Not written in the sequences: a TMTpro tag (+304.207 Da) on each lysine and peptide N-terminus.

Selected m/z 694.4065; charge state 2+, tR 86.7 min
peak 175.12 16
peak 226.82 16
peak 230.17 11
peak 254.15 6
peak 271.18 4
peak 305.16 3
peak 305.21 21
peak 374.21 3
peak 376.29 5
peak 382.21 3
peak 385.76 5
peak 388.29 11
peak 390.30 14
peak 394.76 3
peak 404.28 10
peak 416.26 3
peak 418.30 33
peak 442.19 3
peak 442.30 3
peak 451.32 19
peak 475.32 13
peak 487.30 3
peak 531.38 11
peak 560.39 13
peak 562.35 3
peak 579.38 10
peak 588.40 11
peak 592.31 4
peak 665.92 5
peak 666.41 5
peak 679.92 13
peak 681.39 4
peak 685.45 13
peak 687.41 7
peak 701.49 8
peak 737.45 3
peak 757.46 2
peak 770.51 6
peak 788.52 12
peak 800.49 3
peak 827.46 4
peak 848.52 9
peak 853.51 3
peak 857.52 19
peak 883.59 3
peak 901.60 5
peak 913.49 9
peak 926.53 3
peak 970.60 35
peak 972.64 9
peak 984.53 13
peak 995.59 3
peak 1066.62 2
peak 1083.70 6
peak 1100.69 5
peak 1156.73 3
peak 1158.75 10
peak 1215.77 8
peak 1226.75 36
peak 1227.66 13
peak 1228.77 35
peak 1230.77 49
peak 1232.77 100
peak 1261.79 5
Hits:
- VAPLYFAFR (0.90)
Mods: only the fixed ones
Elemental formula: C63[13C]7H103N13[15N]2O14
Intensity explained: 16%
Bonds covered: 7 of 8
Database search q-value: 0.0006
Order taken from the database: P3-L4
Explained peaks:
peak 175.12 16 <y1+>
peak 226.82 16 <unassigned>
peak 230.17 11 <unassigned>
peak 254.15 6 <unassigned>
peak 271.18 4 <unassigned>
peak 305.16 3 <y2-NH3+>
peak 305.21 21 <cleaved tag>
peak 374.21 3 <unassigned>
peak 376.29 5 <a1+>
peak 382.21 3 <unassigned>
peak 385.76 5 <unassigned>
peak 388.29 11 <unassigned>
peak 390.30 14 <unassigned>
peak 394.76 3 <unassigned>
peak 404.28 10 <b1+>
peak 416.26 3 <unassigned>
peak 418.30 33 <unassigned>
peak 442.19 3 <unassigned>
peak 442.30 3 <unassigned>
peak 451.32 19 <unassigned>
peak 475.32 13 <b2+>
peak 487.30 3 <unassigned>
peak 531.38 11 <unassigned>
peak 560.39 13 <unassigned>
peak 562.35 3 <unassigned>
peak 579.38 10 <unassigned>
peak 588.40 11 <unassigned>
peak 592.31 4 <unassigned>
peak 665.92 5 <unassigned>
peak 666.41 5 <unassigned>
peak 679.92 13 <unassigned>
peak 681.39 4 <unassigned>
peak 685.45 13 <b4+>
peak 687.41 7 <unassigned>
peak 701.49 8 <unassigned>
peak 737.45 3 <unassigned>
peak 757.46 2 <unassigned>
peak 770.51 6 <unassigned>
peak 788.52 12 <unassigned>
peak 800.49 3 <unassigned>
peak 827.46 4 <unassigned>
peak 848.52 9 <b5+>
peak 853.51 3 <unassigned>
peak 857.52 19 <unassigned>
peak 883.59 3 <unassigned>
peak 901.60 5 <unassigned>
peak 913.49 9 <y7+>
peak 926.53 3 <unassigned>
peak 970.60 35 <unassigned>
peak 972.64 9 <unassigned>
peak 984.53 13 <y8+>
peak 995.59 3 <b6+>
peak 1066.62 2 <b7+>
peak 1083.70 6 <unassigned>
peak 1100.69 5 <unassigned>
peak 1156.73 3 <unassigned>
peak 1158.75 10 <unassigned>
peak 1215.77 8 <unassigned>
peak 1226.75 36 <unassigned>
peak 1227.66 13 <unassigned>
peak 1228.77 35 <unassigned>
peak 1230.77 49 <unassigned>
peak 1232.77 100 <unassigned>
peak 1261.79 5 <unassigned>
Likely interfering peptide: ILGISLAQLR, charge 2, m/z 694.45; its peaks: y3+ 416.26, y4+ 487.30, b2+ 531.38, b3+ 588.40, y6+ 687.41, b4+ 701.49, b5+ 788.52, y7+ 800.49, y8+ 857.52, b6+ 901.60, y9+ 970.60, b7+ 972.64, b8+ 1100.69

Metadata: The proteins underwent trypsin digestion. Mass spectrometer used: Orbitrap Fusion Lumos.